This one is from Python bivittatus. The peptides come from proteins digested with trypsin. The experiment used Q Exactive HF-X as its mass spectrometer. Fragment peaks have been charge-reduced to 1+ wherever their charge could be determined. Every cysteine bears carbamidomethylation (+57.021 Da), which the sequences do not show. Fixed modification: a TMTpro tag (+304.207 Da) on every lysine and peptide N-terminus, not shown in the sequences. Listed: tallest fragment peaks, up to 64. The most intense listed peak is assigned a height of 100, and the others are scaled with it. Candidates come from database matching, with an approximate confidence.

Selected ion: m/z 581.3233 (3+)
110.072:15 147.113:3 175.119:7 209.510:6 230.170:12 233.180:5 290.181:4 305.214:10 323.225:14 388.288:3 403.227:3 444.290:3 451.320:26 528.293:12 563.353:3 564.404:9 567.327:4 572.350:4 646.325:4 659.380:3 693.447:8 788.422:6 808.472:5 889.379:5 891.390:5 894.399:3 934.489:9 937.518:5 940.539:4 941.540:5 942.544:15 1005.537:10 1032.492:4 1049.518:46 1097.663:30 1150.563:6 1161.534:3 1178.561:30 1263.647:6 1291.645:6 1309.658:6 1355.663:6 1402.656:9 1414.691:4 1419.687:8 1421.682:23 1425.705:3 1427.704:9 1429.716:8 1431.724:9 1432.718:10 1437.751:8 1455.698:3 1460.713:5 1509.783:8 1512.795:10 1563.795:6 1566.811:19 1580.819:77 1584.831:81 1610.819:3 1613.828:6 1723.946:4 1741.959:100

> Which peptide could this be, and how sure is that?
RQSEEDELK - confident

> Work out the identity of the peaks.
451.320	y1
564.404	y2
693.447	y3
808.472	y4
937.518	y5
403.227	b4++
934.489	b5
1049.518	b6
1178.561	b7
1291.645	b8
646.325	b8++
1263.647	y8-H2O
572.350	b2-NH3
659.380	b3-NH3
788.422	b4-NH3
1032.492	b6-NH3
1161.534	b7-NH3
1150.563	a7
1741.959	prec
305.214	intact tag

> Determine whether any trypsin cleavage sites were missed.
1 missed, following R1.

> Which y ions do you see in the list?
y1, y2, y3, y4 and y5.